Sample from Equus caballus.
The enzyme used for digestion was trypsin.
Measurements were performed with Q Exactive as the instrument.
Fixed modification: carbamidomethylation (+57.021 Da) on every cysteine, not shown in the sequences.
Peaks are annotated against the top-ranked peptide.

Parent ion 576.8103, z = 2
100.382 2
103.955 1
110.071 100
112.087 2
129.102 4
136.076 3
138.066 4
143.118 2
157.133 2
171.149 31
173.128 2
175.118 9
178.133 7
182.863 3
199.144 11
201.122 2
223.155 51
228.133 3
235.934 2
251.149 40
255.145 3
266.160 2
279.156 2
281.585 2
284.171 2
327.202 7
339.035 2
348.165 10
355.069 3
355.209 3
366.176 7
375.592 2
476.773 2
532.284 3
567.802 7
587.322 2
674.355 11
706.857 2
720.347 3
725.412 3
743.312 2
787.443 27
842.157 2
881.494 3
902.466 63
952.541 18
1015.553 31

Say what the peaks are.
175.118 [y1 +R]; 587.322 [y5]; 674.355 [y6 +S]; 787.443 [y7 +L]; 902.466 [y8 +D]; 1015.553 [y9 +L]; 251.149 [b2 +HL]; 366.176 [b3 +D]; 348.165 [b3-18]; 223.155 [a2]; 567.802 [prec-18^2]; 173.128 [int(LS-28)]; 201.122 [int(LS)]; 110.071 [Imm-H]; 112.087 [Imm-R-17]

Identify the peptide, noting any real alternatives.
HLDLSGNQLR (99%)